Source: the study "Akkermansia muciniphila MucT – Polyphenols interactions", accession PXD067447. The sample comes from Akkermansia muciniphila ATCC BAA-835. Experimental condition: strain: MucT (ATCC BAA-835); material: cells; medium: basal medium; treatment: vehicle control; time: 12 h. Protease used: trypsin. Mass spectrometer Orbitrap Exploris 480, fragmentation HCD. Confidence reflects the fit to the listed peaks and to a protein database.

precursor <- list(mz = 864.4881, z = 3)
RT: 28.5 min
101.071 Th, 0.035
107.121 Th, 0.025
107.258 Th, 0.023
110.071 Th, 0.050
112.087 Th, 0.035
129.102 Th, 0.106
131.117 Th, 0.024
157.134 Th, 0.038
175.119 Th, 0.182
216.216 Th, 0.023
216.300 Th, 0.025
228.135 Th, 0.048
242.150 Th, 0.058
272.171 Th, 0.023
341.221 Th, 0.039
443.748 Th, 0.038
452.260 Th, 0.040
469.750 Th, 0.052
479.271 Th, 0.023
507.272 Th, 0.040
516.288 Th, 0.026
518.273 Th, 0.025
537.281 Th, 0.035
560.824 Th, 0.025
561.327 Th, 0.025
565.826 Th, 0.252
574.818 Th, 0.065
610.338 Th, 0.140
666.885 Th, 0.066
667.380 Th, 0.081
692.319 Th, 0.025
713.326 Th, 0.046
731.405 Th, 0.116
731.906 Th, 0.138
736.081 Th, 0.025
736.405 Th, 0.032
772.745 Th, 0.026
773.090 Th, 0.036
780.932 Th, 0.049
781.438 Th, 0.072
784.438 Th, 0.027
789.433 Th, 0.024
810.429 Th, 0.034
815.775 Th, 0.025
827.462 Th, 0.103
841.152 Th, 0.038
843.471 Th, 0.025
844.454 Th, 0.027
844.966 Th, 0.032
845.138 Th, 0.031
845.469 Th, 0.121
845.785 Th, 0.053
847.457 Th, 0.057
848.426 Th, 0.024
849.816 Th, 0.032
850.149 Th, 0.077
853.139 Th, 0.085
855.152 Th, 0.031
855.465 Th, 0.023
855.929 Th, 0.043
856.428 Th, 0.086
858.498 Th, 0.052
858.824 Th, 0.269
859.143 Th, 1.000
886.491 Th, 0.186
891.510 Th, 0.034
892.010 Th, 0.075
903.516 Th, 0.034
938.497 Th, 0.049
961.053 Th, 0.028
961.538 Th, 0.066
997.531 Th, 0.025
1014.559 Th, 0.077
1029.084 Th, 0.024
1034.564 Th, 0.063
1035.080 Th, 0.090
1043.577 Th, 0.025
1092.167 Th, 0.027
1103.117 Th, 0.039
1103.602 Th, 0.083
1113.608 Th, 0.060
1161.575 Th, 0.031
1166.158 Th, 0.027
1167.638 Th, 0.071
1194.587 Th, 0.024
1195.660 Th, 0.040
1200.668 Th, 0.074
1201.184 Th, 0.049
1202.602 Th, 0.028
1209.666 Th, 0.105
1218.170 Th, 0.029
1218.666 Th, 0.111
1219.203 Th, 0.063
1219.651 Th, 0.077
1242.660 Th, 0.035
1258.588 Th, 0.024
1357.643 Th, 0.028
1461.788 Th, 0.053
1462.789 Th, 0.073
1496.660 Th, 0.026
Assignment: LQQHFRQPLAIEVQPLRQFSR - near certain
Elemental formula: C117H187N37O30
Theoretical neutral mass: 2590.4245 Da
Error: +6.9 ppm
Share of listed intensity explained: 40%
Bond coverage: 13 of 20
Source protein: Multifunctional fusion protein (msrB, B2UQK3)
Ions assigned:
imm. Q 101.07
imm. H 110.07
imm. R-NH3 112.09
y1 175.12
b2 242.15
y7-NH3++ 443.75
y7++ 452.26
b7++ 469.75
a4 479.27
b4 507.27
y8++ 516.29
b8++ 518.27
y4 537.28
y9++ 565.83
b9++ 574.82
b10++ 610.34
b11++ 666.89
b12++ 731.41
b12++ isotope 731.91
b13++ 780.93
b13++ isotope 781.44
y6-NH3 789.43
b6 810.43
y14++ 827.46
b14++ 844.97
y7-NH3 886.49
y15++ 891.51
y7 903.52
b7 938.50
y16-NH3++ 961.05
y8-NH3 1014.56
y17-NH3++ 1034.56
y18-NH3++ 1103.12
y9-NH3 1113.61
b20-NH3++ 1200.67
b10 1219.65
y10-NH3 1242.66
b12 1461.79
b12 isotope 1462.79